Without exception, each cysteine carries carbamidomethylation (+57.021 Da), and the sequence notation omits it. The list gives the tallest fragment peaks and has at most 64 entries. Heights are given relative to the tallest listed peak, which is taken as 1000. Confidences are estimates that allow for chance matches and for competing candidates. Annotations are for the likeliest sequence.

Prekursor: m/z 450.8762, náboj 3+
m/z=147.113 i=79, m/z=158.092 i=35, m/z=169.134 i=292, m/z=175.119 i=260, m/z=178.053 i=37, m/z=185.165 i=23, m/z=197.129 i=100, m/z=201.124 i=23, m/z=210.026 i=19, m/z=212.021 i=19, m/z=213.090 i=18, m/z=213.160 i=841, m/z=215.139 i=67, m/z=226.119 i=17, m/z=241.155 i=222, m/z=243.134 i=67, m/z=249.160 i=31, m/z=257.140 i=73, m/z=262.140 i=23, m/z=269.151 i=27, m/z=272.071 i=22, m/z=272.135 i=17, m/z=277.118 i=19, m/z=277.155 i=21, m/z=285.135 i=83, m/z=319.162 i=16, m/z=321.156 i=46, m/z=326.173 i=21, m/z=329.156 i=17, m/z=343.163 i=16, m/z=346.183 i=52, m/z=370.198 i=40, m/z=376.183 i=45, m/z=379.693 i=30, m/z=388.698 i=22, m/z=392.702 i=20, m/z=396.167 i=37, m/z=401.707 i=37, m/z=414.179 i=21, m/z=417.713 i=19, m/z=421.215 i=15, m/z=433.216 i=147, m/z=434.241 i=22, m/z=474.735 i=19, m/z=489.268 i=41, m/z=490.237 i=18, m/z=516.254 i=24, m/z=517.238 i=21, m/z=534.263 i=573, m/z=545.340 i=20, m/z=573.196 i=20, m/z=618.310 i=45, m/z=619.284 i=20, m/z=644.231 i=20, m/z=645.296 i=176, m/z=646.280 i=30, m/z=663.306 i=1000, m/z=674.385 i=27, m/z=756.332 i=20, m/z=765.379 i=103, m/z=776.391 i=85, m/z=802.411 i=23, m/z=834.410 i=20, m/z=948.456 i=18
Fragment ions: [(175.119, "y1"), (545.340, "y4"), (674.385, "y5"), (834.410, "y6"), (417.713, "y6^2"), (948.456, "y7"), (474.735, "y7^2"), (158.092, "y1-NH3"), (272.071, "b2-H2O")]
Proposed peptide: ECINCEELKR (fairly high, 90%)
PTMs: only the fixed ones
Formula: C53H91N17O20S2
Monoisotopic mass: 1349.6068 Da
Precursor mass error: -0.0 ppm
Matched intensity: 8%
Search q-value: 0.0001
Likely co-fragmented peptide: HFELGGDK, 2+, precursor 451.72. Ions: y1 147.113, y2 262.140, b2 285.135, y3 319.162, y4 376.183, b3 414.179, y5 489.268, y6 618.310, b7 756.332, y7 765.379

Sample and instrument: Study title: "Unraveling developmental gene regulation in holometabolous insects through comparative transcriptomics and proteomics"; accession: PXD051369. The sample was prepared from Bombyx mori. Cleavage enzyme: trypsin. Peptides were fragmented with HCD and the spectra were recorded on Orbitrap Exploris 480.